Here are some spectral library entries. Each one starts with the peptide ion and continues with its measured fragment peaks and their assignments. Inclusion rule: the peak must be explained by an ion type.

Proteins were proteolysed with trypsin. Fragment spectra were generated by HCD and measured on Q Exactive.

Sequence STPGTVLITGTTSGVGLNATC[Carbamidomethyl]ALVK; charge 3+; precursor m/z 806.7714
- 1046.57 ... 999 = y10
- 876.46 ... 869 = y8
- 691.38 ... 495 = y6
- 762.42 ... 450 = y7
- 581.37 ... 326 = int. PGTVLI
- 468.28 ... 250 = int. PGTVL
- 989.55 ... 245 = y9
- 1202.66 ... 203 = y12
- 590.33 ... 197 = y5
- 525.27 ... 169 = b6-H2O
- 246.18 ... 167 = y2
- 1289.68 ... 164 = y13
- 1029.55 ... 154 = y10-NH3
- 189.09 ... 154 = b2
- 355.20 ... 147 = int. PGTV
- 638.35 ... 145 = b7-H2O
- 256.13 ... 114 = int. TPG
- 1028.57 ... 107 = b11
- 859.44 ... 107 = y8-NH3
- 751.43 ... 103 = b8-H2O
- 1145.64 ... 103 = y11
- 430.30 ... 93 = y4
- 543.28 ... 93 = b6
- 769.45 ... 91 = b8
- 656.36 ... 86 = b7
- 238.12 ... 86 = int. TPG-H2O
- 359.26 ... 82 = y3
- 1255.65 ... 79 = b14-H2O
- 337.19 ... 78 = y6-H2O++
- 515.28 ... 78 = a6
- 228.13 ... 76 = int. LN
- 171.11 ... 75 = int. GL
- 1185.65 ... 74 = y12-H2O isotope
- 1184.65 ... 71 = y12-H2O
- 285.15 ... 67 = int. GLN
- 1390.73 ... 66 = y14
Est. probability: 99%

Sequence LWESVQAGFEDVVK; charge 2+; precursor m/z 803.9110
- 300.17 ... 999 = b2
- 272.18 ... 834 = a2
- 120.08 ... 698 = immonium F
- 1307.65 ... 688 = y12
- 793.41 ... 628 = y7
- 1178.61 ... 620 = y11
- 992.50 ... 610 = y9
- 864.45 ... 601 = y8
- 129.10 ... 591 = y1-H2O
- 975.48 ... 462 = y9-NH3
- 159.09 ... 346 = immonium W
- 147.11 ... 339 = y1
- 1091.57 ... 281 = y10
- 429.21 ... 262 = b3
- 130.09 ... 183 = y1-NH3
- 498.23 ... 173 = b4-H2O
- 460.28 ... 169 = y4
Est. probability: 99%

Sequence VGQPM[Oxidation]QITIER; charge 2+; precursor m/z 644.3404
- 502.27 ... 999 = y8++
- 1003.52 ... 560 = y8
- 129.10 ... 555 = a2
- 101.07 ... 500 = immonium Q
- 175.12 ... 263 = y1
- 157.10 ... 263 = b2
- 939.52 ... 241 = y8-CH4SO
- 285.16 ... 169 = b3
- 518.29 ... 146 = y4
- 759.44 ... 137 = y6
- 304.16 ... 99 = y2
- 470.27 ... 98 = y8-CH4SO++
- 557.29 ... 93 = y9-H2O++
- 102.06 ... 79 = immonium E
- 631.37 ... 69 = y5
- 257.16 ... 66 = a3
Est. probability: 99%

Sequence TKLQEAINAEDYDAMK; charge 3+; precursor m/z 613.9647
- 742.31 ... 999 = y6
- 671.37 ... 880 = b6
- 871.35 ... 724 = y7
- 1056.43 ... 551 = y9
- 942.39 ... 522 = y8
- 129.10 ... 426 = y1-H2O
- 627.28 ... 411 = y5
- 784.46 ... 384 = b7
- 136.08 ... 295 = immonium Y
- 349.19 ... 266 = y3
- 654.35 ... 224 = b6-NH3
- 853.33 ... 218 = y7-H2O
- 278.15 ... 211 = y2
- 464.22 ... 198 = y4
- 1039.41 ... 185 = y9-NH3
- 186.09 ... 178 = int. NA
- 147.11 ... 177 = y1
- 898.50 ... 176 = b8
- 242.15 ... 170 = int. LQ
- 336.19 ... 170 = b6++
- 600.34 ... 159 = b5
- 173.09 ... 157 = int. EA-CO
- 230.15 ... 157 = b2
- 442.23 ... 150 = int. LQEA
- 158.09 ... 146 = int. NA-CO
- 653.36 ... 140 = b6-H2O
- 157.13 ... 140 = int. AI-CO
- 228.13 ... 116 = int. IN
- 465.16 ... 114 = int. DYDA
- 201.09 ... 111 = int. EA
- 969.53 ... 99 = b9
- 279.10 ... 98 = int. DY
- 185.13 ... 94 = int. AI
- 130.09 ... 81 = y1-NH3
- 251.10 ... 51 = int. DY-CO
- 471.30 ... 47 = b4
- 212.14 ... 47 = b2-H2O
- 315.13 ... 47 = int. NAE
- 187.07 ... 47 = int. DA
- 767.43 ... 45 = b7-NH3
- 485.27 ... 45 = b9++
Est. probability: 99%